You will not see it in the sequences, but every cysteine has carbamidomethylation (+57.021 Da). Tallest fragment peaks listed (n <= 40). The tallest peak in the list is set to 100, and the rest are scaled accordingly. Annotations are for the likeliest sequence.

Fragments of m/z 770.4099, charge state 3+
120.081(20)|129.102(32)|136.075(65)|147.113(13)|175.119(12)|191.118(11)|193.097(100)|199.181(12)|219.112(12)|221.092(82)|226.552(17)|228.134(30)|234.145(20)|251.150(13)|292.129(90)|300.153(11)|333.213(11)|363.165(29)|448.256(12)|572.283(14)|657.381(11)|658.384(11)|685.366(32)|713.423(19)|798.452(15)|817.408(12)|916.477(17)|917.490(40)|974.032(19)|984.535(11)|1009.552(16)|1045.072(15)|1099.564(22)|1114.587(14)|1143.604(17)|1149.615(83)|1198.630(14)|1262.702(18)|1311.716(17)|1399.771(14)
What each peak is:
  147.113 y1 +K
  234.145 y2 +S
  333.213 y3 +V
  1149.615 y10
  1262.702 y11 +L
  917.490 y16^2+
  974.032 y17^2+ +L
  1009.552 y18^2+ +A
  1045.072 y19^2+ +A
  221.092 b2 +GY
  292.129 b3 +A
  363.165 b4 +A
  129.102 y1-18
  193.097 a2
  251.150 int(LH)
  136.075 Y immonium
Candidate sequences:
  GYAALGYTLHLPAEDKYLVSK (prob. 99%)
PTMs: none
Formula: C108H165N25O31
Intensity explained: 63%
Cleavages seen: 9 of 20
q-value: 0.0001
Protein: ATP-dependent zinc metalloprotease FtsH (ftsH, H9UAJ7)
Protein positions: 448-468
Protein's organism: Fervidobacterium pennivorans
Stretches of unproven order: G1-Y2, G6-H10, P12-L18

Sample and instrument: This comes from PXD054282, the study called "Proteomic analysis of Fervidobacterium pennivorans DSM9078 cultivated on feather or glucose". Species of origin: Fervidobacterium pennivorans DSM 9078. Sample details: strain: DSM 9078; genome: CP003260. For digestion, trypsin was used. MS used: Orbitrap Exploris 480.